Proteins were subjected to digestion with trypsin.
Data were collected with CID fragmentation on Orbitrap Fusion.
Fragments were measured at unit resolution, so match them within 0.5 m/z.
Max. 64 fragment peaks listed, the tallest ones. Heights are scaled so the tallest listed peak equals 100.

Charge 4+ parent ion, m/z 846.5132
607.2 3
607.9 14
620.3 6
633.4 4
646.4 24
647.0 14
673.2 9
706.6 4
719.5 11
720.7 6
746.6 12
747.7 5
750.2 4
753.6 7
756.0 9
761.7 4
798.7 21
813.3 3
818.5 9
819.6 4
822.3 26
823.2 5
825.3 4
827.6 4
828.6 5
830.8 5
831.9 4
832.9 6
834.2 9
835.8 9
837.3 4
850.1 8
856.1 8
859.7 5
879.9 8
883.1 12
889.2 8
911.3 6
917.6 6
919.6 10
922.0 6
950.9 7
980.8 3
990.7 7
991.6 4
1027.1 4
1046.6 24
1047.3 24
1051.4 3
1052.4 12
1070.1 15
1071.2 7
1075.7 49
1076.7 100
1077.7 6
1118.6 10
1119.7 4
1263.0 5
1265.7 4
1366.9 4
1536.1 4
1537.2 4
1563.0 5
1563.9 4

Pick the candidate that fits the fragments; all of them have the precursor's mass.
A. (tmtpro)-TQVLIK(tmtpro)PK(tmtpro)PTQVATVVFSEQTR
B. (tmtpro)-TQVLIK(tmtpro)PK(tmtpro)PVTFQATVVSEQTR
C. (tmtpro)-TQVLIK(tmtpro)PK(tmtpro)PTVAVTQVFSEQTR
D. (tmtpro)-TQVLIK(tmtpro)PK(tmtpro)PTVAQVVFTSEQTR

Select B ((tmtpro)-TQVLIK(tmtpro)PK(tmtpro)PVTFQATVVSEQTR).

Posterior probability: 0.99
What each peak is:
822.3	b14^3+
1046.6	y16^2+
646.4	b6^2+
798.7	b13^3+
746.6	b4
719.5	y6
919.6	y8
1118.6	y10
756.0	b12^3+
818.5	y7
889.2	b16^3+
990.7	y9
620.3	y5
720.7	y6 isotope
747.7	b4 isotope
859.7	b5
1263.0	y17^2+
1563.0	y14
1119.7	y10 isotope
991.6	y9 isotope
819.6	y7 isotope
1563.9	y14 isotope
1265.7	y11